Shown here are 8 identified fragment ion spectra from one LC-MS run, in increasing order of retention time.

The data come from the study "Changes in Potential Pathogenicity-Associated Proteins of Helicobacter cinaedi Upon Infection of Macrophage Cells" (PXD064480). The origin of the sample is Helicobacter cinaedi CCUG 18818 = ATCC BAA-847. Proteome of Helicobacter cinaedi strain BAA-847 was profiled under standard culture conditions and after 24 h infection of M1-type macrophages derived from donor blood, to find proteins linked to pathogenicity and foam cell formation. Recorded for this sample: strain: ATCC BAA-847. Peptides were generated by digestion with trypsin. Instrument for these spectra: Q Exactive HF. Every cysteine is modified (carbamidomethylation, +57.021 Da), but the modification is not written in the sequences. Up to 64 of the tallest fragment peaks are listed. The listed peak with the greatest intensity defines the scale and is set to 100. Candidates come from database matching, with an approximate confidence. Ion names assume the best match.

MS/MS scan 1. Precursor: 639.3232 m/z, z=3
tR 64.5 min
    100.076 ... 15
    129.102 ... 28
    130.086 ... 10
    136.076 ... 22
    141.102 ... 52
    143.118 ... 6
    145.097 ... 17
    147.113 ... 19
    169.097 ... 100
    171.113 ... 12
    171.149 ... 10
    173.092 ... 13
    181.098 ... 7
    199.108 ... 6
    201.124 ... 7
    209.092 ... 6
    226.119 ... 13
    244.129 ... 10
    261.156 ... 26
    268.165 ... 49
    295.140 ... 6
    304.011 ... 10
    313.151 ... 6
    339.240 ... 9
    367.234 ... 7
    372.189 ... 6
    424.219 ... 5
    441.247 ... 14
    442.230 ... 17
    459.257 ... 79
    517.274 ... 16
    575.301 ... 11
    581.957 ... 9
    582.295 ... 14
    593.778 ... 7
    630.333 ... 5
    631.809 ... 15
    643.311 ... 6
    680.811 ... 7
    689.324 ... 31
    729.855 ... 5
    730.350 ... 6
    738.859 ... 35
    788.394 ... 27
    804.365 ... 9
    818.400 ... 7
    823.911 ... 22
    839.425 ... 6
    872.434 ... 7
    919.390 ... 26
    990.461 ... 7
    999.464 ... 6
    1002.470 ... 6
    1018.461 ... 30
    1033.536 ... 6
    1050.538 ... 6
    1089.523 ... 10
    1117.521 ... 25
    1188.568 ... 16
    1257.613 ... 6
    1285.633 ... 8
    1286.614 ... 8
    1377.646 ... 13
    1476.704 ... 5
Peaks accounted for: {"y_1-18": 129.10, "y_1-17": 130.09, "a_2": 145.10, "y_1": 147.11, "b_2": 173.09, "y_2-17": 244.13, "y_2": 261.16, "int(PAV)": 268.17, "int(PTN-18)": 295.14, "int(PTN)": 313.15, "int(PAVV)": 367.23, "y_4-18": 441.25, "y_4-17": 442.23, "y_4": 459.26, "y_9^2": 517.27, "y_16^3": 581.96, "y_16^3 isotope": 582.30, "y_11^2": 631.81, "y_12-17^2": 680.81, "y_12^2": 689.32, "y_13-18^2": 729.86, "y_13-17^2": 730.35, "y_13^2": 738.86, "y_14^2": 788.39, "y_15^2": 823.91, "y_16^2": 872.43, "y_9": 1033.54, "y_12": 1377.65, "y_13": 1476.70}
Assignment: ATPAVVN[+0.9840]NDGRDFVPTNK - 0.95
Elemental formula: C82H130N24O29
Matched intensity: 51%
Order taken from the database: A1-T2, N8-D9, G10-V14, P15-T16

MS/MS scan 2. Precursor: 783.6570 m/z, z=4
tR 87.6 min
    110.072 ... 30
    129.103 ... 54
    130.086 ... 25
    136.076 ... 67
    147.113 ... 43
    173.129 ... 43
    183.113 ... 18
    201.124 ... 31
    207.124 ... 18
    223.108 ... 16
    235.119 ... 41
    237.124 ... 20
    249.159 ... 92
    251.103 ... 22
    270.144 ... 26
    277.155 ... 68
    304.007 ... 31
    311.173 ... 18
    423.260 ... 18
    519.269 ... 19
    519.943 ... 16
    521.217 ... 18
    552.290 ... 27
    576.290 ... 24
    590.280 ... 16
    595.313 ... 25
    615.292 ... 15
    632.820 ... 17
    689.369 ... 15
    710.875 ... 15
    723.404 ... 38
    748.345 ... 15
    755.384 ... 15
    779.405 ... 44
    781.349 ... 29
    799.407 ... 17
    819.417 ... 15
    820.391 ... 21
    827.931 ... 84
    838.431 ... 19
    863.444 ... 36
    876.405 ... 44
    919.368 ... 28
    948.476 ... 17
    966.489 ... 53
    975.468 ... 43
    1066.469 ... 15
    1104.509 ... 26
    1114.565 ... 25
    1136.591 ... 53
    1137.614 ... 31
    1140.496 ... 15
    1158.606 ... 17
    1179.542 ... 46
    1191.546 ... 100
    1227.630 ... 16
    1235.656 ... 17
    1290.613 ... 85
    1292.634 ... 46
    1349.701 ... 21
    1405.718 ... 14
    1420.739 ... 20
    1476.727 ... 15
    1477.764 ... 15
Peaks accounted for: {"imm. H": 110.07, "y_1-18": 129.10, "y_1-17": 130.09, "imm. Y": 136.08, "y_1": 147.11, "a_2": 173.13, "b_2-18": 183.11, "b_2": 201.12, "int(PH-28)": 207.12, "int(SY-28)": 223.11, "int(PH)": 235.12, "int(YI-28)": 249.16, "int(SY)": 251.10, "b_3-18": 270.14, "int(YI)": 277.16, "y_3": 423.26, "int(PHANV)": 519.27, "y_15^3": 519.94, "y_16^3": 552.29, "int(PHANVG)": 576.29, "b_10^2": 590.28, "y_5": 595.31, "y_20^3": 689.37, "y_14^2": 710.88, "y_6": 723.40, "y_15^2": 779.41, "y_16-17^2": 819.42, "y_16^2": 827.93, "y_7": 838.43, "y_17^2": 863.44, "b_17^2": 948.48, "y_9": 966.49, "y_11": 1136.59, "y_22^2": 1158.61, "b_10": 1179.54, "y_12": 1235.66, "b_11": 1292.63, "y_13": 1349.70, "b_12": 1405.72, "y_14": 1420.74, "b_13": 1476.73}
Assignment: LSSYVQHSYNLIAPHANVGIGADKGDYIK picked at isotope +1 - 0.99
Elemental formula: C141H216N38O43
Matched intensity: 67%
Order taken from the database: L1-S2, S3-H7, S8-Y9, G19-I20, G21-A22, G25-D26, Y27-I28

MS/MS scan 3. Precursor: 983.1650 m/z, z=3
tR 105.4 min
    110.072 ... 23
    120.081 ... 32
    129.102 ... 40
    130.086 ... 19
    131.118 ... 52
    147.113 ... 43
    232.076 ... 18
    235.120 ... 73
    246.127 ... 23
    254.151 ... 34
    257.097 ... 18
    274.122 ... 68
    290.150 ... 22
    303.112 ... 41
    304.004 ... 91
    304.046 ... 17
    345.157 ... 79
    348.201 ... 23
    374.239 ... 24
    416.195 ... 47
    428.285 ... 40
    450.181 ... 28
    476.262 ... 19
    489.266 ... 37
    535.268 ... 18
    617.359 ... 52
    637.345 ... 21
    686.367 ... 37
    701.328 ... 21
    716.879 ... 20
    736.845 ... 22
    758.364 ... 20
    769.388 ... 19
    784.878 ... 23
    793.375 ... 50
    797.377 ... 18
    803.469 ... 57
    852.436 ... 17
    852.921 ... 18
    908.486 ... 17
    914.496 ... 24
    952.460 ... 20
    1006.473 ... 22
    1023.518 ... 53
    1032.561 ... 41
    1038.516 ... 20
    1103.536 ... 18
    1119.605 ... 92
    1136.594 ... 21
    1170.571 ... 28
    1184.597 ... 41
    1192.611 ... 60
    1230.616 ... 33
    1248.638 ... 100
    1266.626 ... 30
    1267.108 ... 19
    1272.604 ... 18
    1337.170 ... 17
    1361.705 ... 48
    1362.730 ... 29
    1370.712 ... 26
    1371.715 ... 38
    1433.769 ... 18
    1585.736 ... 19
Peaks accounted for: {"imm. H": 110.07, "imm. F": 120.08, "y_1-18": 129.10, "y_1-17": 130.09, "y_1": 147.11, "int(CA)": 232.08, "int(PH)": 235.12, "a_2": 246.13, "b_2": 274.12, "int(AAF)": 290.15, "int(CAA)": 303.11, "b_3": 345.16, "int(PHI)": 348.20, "y_3": 374.24, "b_4": 416.20, "int(CAAF)": 450.18, "int(PHIQ)": 476.26, "y_4": 489.27, "y_5": 617.36, "y_13^2": 716.88, "b_14-17^2": 784.88, "b_14^2": 793.38, "b_7": 797.38, "y_7": 803.47, "y_8-17": 914.50, "y_9": 1032.56, "b_9": 1038.52, "y_10": 1119.61, "y_21^2": 1192.61, "y_11-18": 1230.62, "y_11": 1248.64, "b_11": 1272.60, "y_24^2": 1337.17, "y_12": 1361.71, "b_14": 1585.74}
Assignment: LCAAFPHIQSFQNALESTQSVKDNIK picked at isotope +1 - 0.99
Elemental formula: C129H204N36O41S
Matched intensity: 62%
Order taken from the database: L1-C2, P6-H7, I8-Q9, S10-F11, Q12-N13, T18-Q19, S20-V21, N24-I25

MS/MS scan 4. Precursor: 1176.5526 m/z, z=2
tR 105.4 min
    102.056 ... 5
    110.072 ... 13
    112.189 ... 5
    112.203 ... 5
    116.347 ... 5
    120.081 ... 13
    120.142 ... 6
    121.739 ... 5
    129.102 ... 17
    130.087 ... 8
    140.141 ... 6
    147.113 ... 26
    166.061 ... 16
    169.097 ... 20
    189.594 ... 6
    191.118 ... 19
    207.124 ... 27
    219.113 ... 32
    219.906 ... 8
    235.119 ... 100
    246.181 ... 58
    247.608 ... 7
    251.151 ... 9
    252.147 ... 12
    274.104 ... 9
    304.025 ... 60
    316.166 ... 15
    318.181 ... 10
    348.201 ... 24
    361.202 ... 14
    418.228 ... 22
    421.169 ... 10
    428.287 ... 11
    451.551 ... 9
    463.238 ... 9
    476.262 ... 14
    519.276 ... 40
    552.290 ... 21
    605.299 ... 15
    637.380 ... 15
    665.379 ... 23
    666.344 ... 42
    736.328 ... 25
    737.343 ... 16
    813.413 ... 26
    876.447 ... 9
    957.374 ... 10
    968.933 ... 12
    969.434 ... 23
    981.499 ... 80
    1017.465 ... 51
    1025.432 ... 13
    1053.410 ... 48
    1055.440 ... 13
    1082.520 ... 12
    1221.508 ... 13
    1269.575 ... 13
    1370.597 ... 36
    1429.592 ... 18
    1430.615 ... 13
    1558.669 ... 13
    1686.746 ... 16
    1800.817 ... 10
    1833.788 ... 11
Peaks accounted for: {"imm. E": 102.06, "imm. H": 110.07, "imm. F": 120.08, "y_1-18": 129.10, "y_1-17": 130.09, "y_1": 147.11, "int(AP)": 169.10, "a_2": 191.12, "int(PH-28)": 207.12, "b_2": 219.11, "int(PH)": 235.12, "y_2": 246.18, "int(HL)": 251.15, "int(TGD)": 274.10, "int(PAF)": 316.17, "b_3": 318.18, "int(PHL)": 348.20, "y_3": 361.20, "y_4": 418.23, "int(FTGD)": 421.17, "int(PHLQ)": 476.26, "y_5": 519.28, "b_5": 552.29, "int(PHLQE)": 605.30, "a_6": 637.38, "b_6": 665.38, "y_6": 666.34, "y_7": 813.41, "y_17^2": 968.93, "y_17^2 isotope": 969.43, "y_9": 981.50, "y_18^2": 1017.47, "b_9": 1082.52, "y_12": 1269.58, "b_12": 1370.60, "y_14": 1558.67, "y_15": 1686.75}
Assignment: AFVPHLQECCGAPAFFTGDVK picked at isotope +1 - 0.99
Elemental formula: C106H155N27O30S2
Matched intensity: 71%
Order taken from the database: A1-F2, E8-C9, C10-A12, P13-A14

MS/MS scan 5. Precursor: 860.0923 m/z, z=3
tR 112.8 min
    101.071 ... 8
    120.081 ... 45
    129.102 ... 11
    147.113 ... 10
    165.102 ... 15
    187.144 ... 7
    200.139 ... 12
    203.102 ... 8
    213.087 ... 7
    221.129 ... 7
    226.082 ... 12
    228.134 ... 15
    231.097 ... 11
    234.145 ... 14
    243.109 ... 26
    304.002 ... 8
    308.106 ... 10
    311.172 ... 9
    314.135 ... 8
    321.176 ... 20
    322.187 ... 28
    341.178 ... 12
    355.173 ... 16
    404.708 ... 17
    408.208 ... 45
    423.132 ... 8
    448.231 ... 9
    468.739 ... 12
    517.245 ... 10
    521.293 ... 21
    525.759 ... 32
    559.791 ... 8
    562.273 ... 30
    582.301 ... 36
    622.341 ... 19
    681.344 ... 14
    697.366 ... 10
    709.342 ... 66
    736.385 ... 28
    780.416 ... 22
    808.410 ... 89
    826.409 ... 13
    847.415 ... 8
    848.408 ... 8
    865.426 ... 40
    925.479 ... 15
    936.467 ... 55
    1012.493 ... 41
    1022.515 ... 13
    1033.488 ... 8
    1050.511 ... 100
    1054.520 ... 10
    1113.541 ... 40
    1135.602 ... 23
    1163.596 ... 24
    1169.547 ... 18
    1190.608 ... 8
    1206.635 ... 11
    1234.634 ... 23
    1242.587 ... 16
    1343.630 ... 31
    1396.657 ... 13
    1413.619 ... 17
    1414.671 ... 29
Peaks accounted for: {"imm. Q": 101.07, "imm. F": 120.08, "y_1-18": 129.10, "y_1": 147.11, "int(VQ-28)": 200.14, "int(TE-28)": 203.10, "int(TE-18)": 213.09, "int(VQ)": 228.13, "int(TE)": 231.10, "y_2": 234.15, "int(QN)": 243.11, "y_3": 321.18, "b_5^2": 355.17, "b_6^2": 404.71, "y_4": 408.21, "b_3": 448.23, "b_7^2": 468.74, "b_8-17^2": 517.25, "y_5": 521.29, "b_8^2": 525.76, "b_4": 562.27, "b_9^2": 582.30, "y_6": 622.34, "a_5": 681.34, "b_5": 709.34, "y_7": 736.39, "a_6": 780.42, "b_6": 808.41, "y_8-18": 847.42, "y_8": 865.43, "b_7": 936.47, "y_9": 1012.49, "a_8": 1022.52, "b_8-17": 1033.49, "b_8": 1050.51, "y_10": 1113.54, "a_9": 1135.60, "b_9": 1163.60, "a_10": 1206.64, "b_10": 1234.63, "y_11": 1242.59, "y_12": 1343.63, "y_13-18": 1396.66, "y_13": 1414.67}
Assignment: RYQNFVQNIATETFENTLSSSK picked at isotope +1 - 0.99
Elemental formula: C112H173N31O39
Matched intensity: 83%
Order taken from the database: R1-Q3

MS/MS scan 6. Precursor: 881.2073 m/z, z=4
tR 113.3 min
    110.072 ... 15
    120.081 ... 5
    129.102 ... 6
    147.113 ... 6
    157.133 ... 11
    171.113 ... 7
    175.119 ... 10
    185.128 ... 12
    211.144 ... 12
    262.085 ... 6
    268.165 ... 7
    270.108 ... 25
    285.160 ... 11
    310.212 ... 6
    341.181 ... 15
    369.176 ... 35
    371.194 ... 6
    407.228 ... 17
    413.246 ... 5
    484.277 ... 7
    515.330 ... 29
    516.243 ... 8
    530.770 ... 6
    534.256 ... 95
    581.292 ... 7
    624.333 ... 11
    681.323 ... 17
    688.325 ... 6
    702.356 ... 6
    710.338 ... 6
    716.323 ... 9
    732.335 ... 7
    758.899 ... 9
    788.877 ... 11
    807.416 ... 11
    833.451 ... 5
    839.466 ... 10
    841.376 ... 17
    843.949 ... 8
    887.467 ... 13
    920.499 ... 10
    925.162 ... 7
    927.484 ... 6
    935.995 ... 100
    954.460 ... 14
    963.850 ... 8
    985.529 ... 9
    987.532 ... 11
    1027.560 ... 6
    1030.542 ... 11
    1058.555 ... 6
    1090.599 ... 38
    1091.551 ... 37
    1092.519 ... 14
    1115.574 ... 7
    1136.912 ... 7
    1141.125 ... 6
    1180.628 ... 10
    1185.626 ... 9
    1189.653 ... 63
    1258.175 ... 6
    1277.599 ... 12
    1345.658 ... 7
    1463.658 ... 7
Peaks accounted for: {"imm. H": 110.07, "imm. F": 120.08, "b_2": 171.11, "y_1": 175.12, "int(PL)": 211.14, "int(NM[+15.9949])": 262.09, "b_3": 285.16, "int(PLV)": 310.21, "int(VPSG)": 341.18, "y_5": 515.33, "y_10^2": 530.77, "y_18^3": 624.33, "y_13^2": 702.36, "y_14^2": 758.90, "y_16^2": 843.95, "y_17^2": 887.47, "y_18-17^2": 927.48, "y_18^2": 936.00, "y_27^3": 963.85, "y_19^2": 985.53, "y_28^3": 987.53, "y_29^3": 1030.54, "y_21^2": 1090.60, "y_22^2": 1141.13, "y_23^2": 1189.65, "y_24^2": 1258.18}
Assignment: LGNM[+15.9949]EAVQFHPTPLVPSGILLTEGCRGDGGILR picked at isotope +1 - 0.95
Elemental formula: C153H250N44O47S2
Matched intensity: 46%
Order taken from the database: L1-G2, V7-F9, P13-L14, G18-I19, L21-E23, G24-D28, G29-L32

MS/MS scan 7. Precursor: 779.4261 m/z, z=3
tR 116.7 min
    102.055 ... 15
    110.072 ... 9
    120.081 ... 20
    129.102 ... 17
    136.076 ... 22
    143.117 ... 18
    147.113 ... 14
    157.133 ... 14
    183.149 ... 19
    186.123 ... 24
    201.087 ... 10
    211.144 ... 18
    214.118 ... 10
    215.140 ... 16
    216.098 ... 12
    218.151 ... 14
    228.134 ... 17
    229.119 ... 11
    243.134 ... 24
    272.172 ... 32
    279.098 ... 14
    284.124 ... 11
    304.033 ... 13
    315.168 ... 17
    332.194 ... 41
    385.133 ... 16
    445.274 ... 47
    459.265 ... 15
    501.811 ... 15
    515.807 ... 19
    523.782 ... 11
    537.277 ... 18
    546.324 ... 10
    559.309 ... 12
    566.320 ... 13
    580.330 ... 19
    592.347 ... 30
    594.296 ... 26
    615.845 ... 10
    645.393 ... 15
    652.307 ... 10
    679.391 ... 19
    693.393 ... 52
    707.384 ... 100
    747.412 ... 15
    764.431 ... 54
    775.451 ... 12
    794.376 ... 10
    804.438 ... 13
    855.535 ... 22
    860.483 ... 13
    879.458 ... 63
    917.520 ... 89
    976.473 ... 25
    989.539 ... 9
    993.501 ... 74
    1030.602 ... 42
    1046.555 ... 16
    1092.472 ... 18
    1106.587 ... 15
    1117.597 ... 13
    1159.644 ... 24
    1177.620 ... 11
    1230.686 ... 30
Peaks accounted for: {"imm. E": 102.06, "imm. H": 110.07, "imm. F": 120.08, "y_1-18": 129.10, "a_2": 143.12, "y_1": 147.11, "int(LP-28)": 183.15, "int(EA)": 201.09, "int(LP)": 211.14, "int(IE-28)": 215.14, "int(SQ)": 216.10, "y_2": 218.15, "int(LN)": 228.13, "int(IE)": 243.13, "y_3-17": 315.17, "y_3": 332.19, "y_4": 445.27, "b_9^2": 459.27, "b_10^2": 515.81, "b_11^2": 580.33, "y_5": 592.35, "b_6": 594.30, "b_12^2": 615.85, "a_7": 679.39, "y_6": 693.39, "b_7": 707.38, "y_7-17": 747.41, "y_7": 764.43, "b_8": 804.44, "y_8": 879.46, "b_9": 917.52, "y_9-17": 976.47, "y_9": 993.50, "b_10": 1030.60, "y_10": 1106.59, "b_11": 1159.64, "y_11": 1177.62, "b_12": 1230.69}
Assignment: GLSQAHLPLIEALNN[+0.9840]ATFLNAK - 0.98
Elemental formula: C105H170N28O32
Matched intensity: 74%
Order taken from the database: G1-H6

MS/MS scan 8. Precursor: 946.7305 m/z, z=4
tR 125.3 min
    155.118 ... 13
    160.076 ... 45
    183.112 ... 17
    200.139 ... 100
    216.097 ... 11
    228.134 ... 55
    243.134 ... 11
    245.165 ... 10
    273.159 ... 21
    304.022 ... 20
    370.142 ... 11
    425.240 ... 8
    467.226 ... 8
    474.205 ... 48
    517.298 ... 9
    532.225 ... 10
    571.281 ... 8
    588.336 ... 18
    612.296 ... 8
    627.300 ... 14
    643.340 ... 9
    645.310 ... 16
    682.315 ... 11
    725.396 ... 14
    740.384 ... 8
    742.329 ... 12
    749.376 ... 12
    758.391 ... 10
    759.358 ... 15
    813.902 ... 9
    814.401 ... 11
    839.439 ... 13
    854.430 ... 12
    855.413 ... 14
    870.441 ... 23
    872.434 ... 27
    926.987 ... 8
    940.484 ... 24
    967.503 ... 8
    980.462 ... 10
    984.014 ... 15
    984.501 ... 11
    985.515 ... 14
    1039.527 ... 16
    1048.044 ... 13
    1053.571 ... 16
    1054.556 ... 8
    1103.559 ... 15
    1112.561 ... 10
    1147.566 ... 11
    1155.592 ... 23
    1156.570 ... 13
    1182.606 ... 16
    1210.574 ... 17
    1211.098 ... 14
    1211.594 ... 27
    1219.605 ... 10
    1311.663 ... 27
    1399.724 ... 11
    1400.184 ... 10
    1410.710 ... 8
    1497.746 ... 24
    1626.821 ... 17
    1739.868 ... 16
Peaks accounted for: {"a_2": 200.14, "int(QS)": 216.10, "b_2": 228.13, "int(IE)": 243.13, "y_4": 517.30, "y_5": 588.34, "b_6-18": 612.30, "y_6": 725.40, "y_13-18^2": 740.38, "b_7-17": 742.33, "y_13^2": 749.38, "b_7": 759.36, "y_14^2": 813.90, "y_14^2 isotope": 814.40, "y_7": 839.44, "b_8-18": 854.43, "b_8-17": 855.41, "y_15^2": 870.44, "b_8": 872.43, "y_16^2": 926.99, "y_8": 940.48, "b_9-18": 967.50, "y_17^2": 984.01, "b_9": 985.52, "y_18-17^2": 1039.53, "y_18^2": 1048.04, "y_9": 1053.57, "y_19-17^2": 1103.56, "y_20^2": 1155.59, "y_10": 1182.61, "y_21-17^2": 1211.10, "y_21-17^2 isotope": 1211.59, "y_21^2": 1219.61, "y_11": 1311.66, "y_12": 1410.71, "y_13": 1497.75, "y_14": 1626.82, "y_15": 1739.87}
Assignment: NLSDSIELITTSAQSQQNILESVEELTNHAEQIK picked at isotope +1 - 0.95
Elemental formula: C159H264N44O62
Matched intensity: 65%
Order taken from the database: N1-L2, S3-E7, T10-A13, S15-Q16, E31-K34